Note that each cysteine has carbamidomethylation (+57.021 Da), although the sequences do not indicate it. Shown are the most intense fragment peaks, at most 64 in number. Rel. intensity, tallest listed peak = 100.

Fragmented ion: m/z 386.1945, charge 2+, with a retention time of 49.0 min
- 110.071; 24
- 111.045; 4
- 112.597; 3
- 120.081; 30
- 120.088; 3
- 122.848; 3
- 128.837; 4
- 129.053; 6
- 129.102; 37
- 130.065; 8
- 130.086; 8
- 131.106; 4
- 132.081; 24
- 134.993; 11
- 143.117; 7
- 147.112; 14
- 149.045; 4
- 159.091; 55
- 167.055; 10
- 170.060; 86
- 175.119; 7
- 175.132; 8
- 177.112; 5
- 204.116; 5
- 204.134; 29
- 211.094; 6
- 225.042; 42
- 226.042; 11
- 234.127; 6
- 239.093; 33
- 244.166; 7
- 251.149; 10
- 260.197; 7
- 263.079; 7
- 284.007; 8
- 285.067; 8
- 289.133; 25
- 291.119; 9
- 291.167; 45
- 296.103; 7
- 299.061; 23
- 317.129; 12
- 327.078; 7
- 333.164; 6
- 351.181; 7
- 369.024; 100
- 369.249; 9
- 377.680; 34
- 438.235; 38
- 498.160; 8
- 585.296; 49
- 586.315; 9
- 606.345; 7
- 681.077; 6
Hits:
* WFFSGK (high)
Calculated mass: 770.3752 Da
Cleavages seen: 5 of 5
Neutral mass: 770.374 Da
Order taken from the database: none
Peak labels: 120.081: imm F | 129.102: y1-H2O | 130.086: y1-NH3 | 147.112: y1 | 159.091: imm W | 204.134: y2 | 291.167: y3 | 377.680: prec-NH3++ | 438.235: y4 | 585.296: y5

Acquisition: Taxon: Homo sapiens. Proteins were cut into peptides with trypsin. Fragmentation technique: HCD.